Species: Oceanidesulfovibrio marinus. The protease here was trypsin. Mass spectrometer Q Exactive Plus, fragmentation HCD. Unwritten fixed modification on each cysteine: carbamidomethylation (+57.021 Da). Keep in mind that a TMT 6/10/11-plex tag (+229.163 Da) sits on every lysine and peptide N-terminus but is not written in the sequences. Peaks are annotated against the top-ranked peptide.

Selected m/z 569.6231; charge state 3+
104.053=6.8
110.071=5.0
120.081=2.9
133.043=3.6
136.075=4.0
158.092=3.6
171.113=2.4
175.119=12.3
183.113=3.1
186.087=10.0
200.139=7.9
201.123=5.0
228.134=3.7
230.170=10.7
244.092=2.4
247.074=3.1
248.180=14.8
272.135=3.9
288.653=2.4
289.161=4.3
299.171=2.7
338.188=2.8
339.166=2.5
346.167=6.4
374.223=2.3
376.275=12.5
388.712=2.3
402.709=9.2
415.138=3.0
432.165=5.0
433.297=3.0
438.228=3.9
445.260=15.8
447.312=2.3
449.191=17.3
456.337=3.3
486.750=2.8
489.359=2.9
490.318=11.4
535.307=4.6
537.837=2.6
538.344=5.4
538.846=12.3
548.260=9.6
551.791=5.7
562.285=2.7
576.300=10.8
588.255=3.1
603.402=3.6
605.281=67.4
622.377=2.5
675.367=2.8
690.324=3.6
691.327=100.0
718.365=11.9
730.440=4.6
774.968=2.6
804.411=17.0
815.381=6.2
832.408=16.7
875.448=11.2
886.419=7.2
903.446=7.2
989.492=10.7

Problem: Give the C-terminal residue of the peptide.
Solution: It is arginine (R).

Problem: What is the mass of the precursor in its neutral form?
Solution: 1705.847 Da, i.e. (m/z − 1.00728) × 3.

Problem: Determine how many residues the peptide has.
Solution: 14 residues.

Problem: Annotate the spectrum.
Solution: 175.12 is y1, 289.16 is y2, 449.19 is y3, 548.26 is y4, 605.28 is y5, 718.37 is y6, 832.41 is y7, 903.45 is y8, 374.22 is b2, 445.26 is b3, 576.30 is b4, 691.33 is b5, 804.41 is b6, 875.45 is b7, 989.49 is b8, 158.09 is y1-NH3, 272.14 is y2-NH3, 432.17 is y3-NH3, 588.26 is y5-NH3, 815.38 is y7-NH3, 886.42 is y8-NH3, 171.11 is internal LG, 186.09 is internal AN, 200.14 is internal NL-CO, 228.13 is internal NL, 247.07 is internal MD, 299.17 is internal IAN, 104.05 is imm(M), 133.04 is imm(C(cam)), 230.17 is intact tag

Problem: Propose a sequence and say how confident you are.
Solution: {"GSAMDIANLGVCNR": "99%"}

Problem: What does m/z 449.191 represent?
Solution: mz=449.191; ion=y3; description=the last 3 residues (CNR), charge 1+

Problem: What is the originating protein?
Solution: YcaO domain-containing protein (E8L03_06430, A0ABX6NDA9), residues 531 to 544 (shared; other genes: 1).